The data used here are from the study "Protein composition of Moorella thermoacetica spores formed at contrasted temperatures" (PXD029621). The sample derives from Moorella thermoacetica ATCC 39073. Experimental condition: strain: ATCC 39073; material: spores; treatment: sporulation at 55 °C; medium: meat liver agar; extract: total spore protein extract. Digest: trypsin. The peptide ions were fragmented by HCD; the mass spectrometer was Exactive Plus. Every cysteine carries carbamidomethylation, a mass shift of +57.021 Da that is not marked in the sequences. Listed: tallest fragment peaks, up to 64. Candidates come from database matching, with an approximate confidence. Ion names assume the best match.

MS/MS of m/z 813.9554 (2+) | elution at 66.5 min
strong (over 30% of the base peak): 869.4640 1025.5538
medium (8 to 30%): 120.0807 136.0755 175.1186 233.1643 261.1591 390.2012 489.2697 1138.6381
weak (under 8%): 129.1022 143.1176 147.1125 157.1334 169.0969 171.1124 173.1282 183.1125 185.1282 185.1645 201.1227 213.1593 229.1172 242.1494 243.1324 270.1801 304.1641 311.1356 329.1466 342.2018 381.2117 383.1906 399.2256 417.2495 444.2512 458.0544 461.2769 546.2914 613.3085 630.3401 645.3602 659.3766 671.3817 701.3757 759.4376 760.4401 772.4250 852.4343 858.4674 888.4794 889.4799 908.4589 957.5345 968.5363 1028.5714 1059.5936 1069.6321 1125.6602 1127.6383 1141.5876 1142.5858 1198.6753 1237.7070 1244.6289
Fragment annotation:
175.12,y1 +R
630.34,y5
701.38,y6 +A
869.46,y8 +PA
968.54,y9 +V
1025.55,y10 +G
1138.64,y11 +I
1237.71,y12 +V
261.16,b2 +FL
390.20,b3 +E
489.27,b4 +V
659.38,b6 +IG
613.31,y5-NH3
852.43,y8-NH3
233.16,a2
461.28,a4
143.12,IG-CO internal
169.10,PA internal
171.11,IG internal
185.16,VI-CO internal
201.12,EV-CO internal
213.16,VI internal
229.12,EV internal
243.13,LE internal
270.18,VIG internal
342.20,LEV internal
399.23,EVIG internal
120.08,imm F
Call: FLEVIGVPAAPQMVR
Posterior probability: 0.99
PTMs: none; Elemental formula: C75H123N19O19S; Explained intensity: 71%; Cleavages seen: 9 of 14; Measured neutral mass: 1625.896 Da